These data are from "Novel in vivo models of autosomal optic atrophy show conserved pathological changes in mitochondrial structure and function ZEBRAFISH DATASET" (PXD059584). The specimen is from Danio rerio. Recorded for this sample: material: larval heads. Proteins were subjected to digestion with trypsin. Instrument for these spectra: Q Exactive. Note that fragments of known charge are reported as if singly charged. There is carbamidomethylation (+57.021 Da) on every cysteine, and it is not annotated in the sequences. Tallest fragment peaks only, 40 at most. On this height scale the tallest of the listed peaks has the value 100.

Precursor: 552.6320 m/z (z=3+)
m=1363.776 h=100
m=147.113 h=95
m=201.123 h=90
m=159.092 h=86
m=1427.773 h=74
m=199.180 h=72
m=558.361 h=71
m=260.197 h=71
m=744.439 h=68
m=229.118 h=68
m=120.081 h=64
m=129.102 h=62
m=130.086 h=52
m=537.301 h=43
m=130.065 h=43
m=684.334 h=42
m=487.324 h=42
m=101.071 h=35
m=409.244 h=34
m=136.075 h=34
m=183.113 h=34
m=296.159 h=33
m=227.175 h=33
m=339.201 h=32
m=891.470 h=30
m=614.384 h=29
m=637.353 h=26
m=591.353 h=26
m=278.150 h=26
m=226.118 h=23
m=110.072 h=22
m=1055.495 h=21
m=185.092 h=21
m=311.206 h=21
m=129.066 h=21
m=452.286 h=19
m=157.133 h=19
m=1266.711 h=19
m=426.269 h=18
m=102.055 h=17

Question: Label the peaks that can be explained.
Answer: imm. Q (101.071) | y1-H2O (129.102) | y1-NH3 (130.086) | y1 (147.113) | imm. W (159.092) | internal IL-CO (199.180) | a2 (201.123) | internal IL (227.175) | b2 (229.118) | y2 (260.197) | internal PPT-H2O (278.150) | internal PPT (296.159) | internal PPTL (409.244) | y4 (487.324) | internal PPTLQ (537.301) | y5 (558.361) | b6 (637.353) | internal PPTLQM(ox) (684.334) | y6 (744.439) | y7 (891.470) | y12-CH4SO (1363.776) | y12 (1427.773)

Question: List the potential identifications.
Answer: IDPPTLQM(ox)WANILK
Conf.: high

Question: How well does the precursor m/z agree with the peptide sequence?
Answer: Calc. m/z 552.6324, error -0.7 ppm.